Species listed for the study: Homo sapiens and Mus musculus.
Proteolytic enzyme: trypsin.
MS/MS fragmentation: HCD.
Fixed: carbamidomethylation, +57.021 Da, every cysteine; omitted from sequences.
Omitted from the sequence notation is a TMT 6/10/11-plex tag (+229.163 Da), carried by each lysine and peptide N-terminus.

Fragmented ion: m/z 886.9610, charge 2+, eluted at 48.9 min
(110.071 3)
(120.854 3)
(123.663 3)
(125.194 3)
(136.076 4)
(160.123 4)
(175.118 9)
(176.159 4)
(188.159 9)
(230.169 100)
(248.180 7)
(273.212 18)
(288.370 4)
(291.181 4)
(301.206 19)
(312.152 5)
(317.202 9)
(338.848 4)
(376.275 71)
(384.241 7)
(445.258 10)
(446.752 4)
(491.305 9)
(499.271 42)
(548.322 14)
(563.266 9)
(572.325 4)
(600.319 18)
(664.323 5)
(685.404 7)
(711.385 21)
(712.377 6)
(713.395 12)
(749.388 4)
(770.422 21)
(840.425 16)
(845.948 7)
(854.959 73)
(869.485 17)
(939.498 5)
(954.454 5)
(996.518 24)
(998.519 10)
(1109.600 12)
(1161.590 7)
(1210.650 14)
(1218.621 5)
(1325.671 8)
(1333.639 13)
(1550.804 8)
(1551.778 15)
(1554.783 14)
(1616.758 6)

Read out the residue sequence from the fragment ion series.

Precursor neutral mass is 1771.907 Da (m/z 886.9610, charge state 2+).

The y series is read from the C-terminus and starts from water plus a proton (19.018):
y1 376.275: +357.257 = K(+229.16)
y2 491.305: +115.030 = D
y3 548.322: +57.017 = G
y4 711.385: +163.063 = Y
y5 840.425: +129.040 = E
y6 939.498: +99.073 = V
y7 996.518: +57.020 = G
y8 1109.600: +113.082 = L/I
y9 1210.650: +101.050 = T
y10 1325.671: +115.021 = D
From the last y ion up to MH+: 447.24 = a gap, perhaps A + M(+15.99), or M + S, after taking off the terminal +229.16

b ladder from the N-terminus, baseline proton = 1.007:
b1 301.206: +300.199 = A with the terminal +229.16
b3 563.266: +262.060 = a gap, perhaps D + M(+15.99)

b 301.206 plus y 1325.671 differs from the neutral mass plus two protons by 147.04 = M(+15.99)

The match is the peptide AM(ox)DTLGVEYGDK. Its calculated mass is 1771.907 Da. Caveat: nothing in these steps tells L from I.

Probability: 0.99
Explained peaks: 136.08 imm(Y), 230.17 intact tag, 273.21 a1, 301.21 b1, 376.28 y1, 384.24 b2-CH4SO, 491.31 y2, 499.27 b3-CH4SO, 548.32 y3, 563.27 b3, 600.32 b4-CH4SO, 711.39 y4, 770.42 b6-CH4SO, 840.43 y5, 854.96 prec-CH4SO++, 869.49 b7-CH4SO, 939.50 y6, 996.52 y7, 1109.60 y8, 1161.59 b9-CH4SO, 1210.65 y9, 1218.62 b10-CH4SO, 1325.67 y10, 1333.64 b11-CH4SO